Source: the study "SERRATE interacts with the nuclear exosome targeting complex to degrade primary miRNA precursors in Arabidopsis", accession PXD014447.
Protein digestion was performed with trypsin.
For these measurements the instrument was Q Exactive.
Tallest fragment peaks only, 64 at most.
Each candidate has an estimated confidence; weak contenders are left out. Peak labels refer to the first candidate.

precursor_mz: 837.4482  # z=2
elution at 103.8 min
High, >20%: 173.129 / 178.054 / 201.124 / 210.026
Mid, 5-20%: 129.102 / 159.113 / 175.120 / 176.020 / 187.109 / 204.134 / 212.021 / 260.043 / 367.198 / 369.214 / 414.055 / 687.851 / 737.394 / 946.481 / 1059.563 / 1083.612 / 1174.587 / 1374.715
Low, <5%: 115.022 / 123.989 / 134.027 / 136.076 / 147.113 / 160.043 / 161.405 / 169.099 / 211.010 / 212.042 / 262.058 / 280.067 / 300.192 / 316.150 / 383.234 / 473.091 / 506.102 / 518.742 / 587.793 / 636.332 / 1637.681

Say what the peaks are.
y1-H2O: 129.102
Imm-Y: 136.076
y1: 147.113
a2: 173.129
y2-NH3: 187.109
b2: 201.124
y2: 204.134
b3: 300.192
internal SLD: 316.150
y3: 367.198
b4-H2O: 369.214
y10++: 587.793
y12++: 687.851
y13++: 737.394
y8: 946.481
y9: 1059.563
y10: 1174.587
y12: 1374.715

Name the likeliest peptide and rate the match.
SIVSLDLSQNHIYGK
Posterior probability: 99%

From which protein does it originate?
Leucine-rich repeat protein FLOR 1 (FLR1, Q9LH52), residues 259 to 273 (other genes whose proteins hold it: 1).